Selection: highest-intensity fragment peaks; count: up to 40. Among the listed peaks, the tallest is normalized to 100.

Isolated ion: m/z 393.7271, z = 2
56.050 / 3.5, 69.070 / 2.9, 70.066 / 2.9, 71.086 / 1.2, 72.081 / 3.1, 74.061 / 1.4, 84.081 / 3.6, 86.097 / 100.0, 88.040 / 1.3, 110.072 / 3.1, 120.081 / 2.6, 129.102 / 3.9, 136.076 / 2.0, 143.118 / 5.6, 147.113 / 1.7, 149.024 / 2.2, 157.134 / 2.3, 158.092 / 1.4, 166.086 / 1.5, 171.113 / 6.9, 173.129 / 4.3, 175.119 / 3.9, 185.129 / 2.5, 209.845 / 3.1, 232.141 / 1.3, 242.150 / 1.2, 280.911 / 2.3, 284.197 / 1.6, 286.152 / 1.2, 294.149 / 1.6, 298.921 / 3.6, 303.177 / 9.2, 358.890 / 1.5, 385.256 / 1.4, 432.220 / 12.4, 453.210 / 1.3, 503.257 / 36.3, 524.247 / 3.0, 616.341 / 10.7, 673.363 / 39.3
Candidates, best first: {"LGAQELR": "75%", "another sequence or form": "25%"}
Measured neutral mass: 785.440 Da
Interpreted peaks:
86.097: immonium L/I
673.363: y6
616.341: y5
171.113: b2
143.118: a2
175.119: y1
158.092: y1-NH3
242.150: b3

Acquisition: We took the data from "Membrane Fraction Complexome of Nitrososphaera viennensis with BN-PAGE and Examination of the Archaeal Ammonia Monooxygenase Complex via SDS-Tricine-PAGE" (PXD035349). Species of origin: Nitrososphaera viennensis EN76. Sample details: strain: EN76; material: membrane fraction; medium: freshwater medium with ammonium chloride and pyruvate; setting: continuous bioreactor culture; extract: n-dodecyl-beta-D-maltoside solubilised membrane proteins, gel bands. The protease used was trypsin. Spectra from Q Exactive HF. Peaks come from MaxQuant's processed lists, in which most multiply charged fragments are given as 1+.